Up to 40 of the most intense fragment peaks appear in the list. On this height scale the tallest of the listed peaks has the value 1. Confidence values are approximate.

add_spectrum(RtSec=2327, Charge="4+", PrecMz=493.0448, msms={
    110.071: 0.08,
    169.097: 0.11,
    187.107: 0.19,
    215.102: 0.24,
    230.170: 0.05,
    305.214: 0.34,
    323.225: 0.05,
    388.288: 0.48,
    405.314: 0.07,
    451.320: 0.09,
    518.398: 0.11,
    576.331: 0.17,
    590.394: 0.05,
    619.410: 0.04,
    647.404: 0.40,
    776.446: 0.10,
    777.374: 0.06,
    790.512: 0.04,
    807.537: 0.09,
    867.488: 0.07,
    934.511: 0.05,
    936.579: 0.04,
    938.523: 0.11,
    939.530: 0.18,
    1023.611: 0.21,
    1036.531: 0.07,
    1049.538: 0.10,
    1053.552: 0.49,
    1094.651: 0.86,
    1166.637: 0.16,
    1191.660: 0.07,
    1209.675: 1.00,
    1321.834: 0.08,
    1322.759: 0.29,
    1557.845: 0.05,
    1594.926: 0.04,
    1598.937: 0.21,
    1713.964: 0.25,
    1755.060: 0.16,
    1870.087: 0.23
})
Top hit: VDK[TMTpro]LDASESLRK[TMTpro]
Estimated probability: 99%
Theoretical neutral mass: 1968.1501 Da | Matched intensity: 59% | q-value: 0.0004 | Protein match: Clathrin heavy chain 1 (Cltc, P11442) | Location: 1610-1621 | Species: Rattus norvegicus | Precursor neutral mass: 1968.150 Da
Fragment assignments: {"187.11": "a2+", "215.10": "b2+", "305.21": "intact tag", "451.32": "y1+", "590.39": "y2-NH3+", "619.41": "a3+", "647.40": "b3+", "776.45": "int. DK[TMTpro]LD", "790.51": "y4-NH3+", "807.54": "y4+", "936.58": "y5+", "1023.61": "y6+", "1094.65": "y7+", "1191.66": "y8-H2O+", "1209.68": "y8+", "1322.76": "y9+", "1755.06": "y10+", "1870.09": "y11+"}

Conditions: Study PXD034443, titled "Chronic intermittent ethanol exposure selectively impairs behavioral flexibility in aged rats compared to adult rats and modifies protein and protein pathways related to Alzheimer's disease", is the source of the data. Derived from Rattus norvegicus. Cleaved with trypsin. Instrument = Q Exactive HF.